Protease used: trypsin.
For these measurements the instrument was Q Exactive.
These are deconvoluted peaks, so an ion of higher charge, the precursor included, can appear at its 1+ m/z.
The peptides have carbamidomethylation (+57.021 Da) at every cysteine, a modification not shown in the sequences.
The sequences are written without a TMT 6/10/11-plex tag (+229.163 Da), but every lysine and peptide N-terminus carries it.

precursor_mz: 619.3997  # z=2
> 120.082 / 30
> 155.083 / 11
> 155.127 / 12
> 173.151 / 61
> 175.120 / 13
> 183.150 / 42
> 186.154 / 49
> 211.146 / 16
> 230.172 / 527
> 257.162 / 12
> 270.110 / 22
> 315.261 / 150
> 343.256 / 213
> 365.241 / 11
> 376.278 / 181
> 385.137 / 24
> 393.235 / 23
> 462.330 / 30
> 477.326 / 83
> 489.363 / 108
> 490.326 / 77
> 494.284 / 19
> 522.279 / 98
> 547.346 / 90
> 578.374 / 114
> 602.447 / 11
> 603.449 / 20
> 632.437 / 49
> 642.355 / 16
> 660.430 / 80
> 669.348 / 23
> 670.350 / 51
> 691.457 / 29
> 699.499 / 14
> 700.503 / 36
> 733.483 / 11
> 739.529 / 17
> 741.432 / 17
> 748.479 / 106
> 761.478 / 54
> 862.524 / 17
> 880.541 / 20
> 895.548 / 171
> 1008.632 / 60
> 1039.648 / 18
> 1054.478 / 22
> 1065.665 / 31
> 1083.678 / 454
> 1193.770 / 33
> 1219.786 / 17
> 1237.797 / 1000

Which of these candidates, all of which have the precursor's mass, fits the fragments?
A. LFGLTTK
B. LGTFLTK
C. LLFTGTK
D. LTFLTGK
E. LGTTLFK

Final answer: A, LFGLTTK. How many b and y ions does each candidate match? 12 for A, 6 for B, 6 for C, 4 for D and 4 for E.

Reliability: 99%
Peaks accounted for: prec 1237.797 | intact tag 230.172 | b1 343.256 | y1 376.278 | y6 895.548 | a1 315.261 | y3 578.374 | y5 748.479 | b3 547.346 | y2 477.326 | b4 660.430 | b2 490.326 | b5 761.478 | a4 632.437 | a2 462.330 | imm F 120.082 | y4 691.457 | b6 862.524 | a5 733.483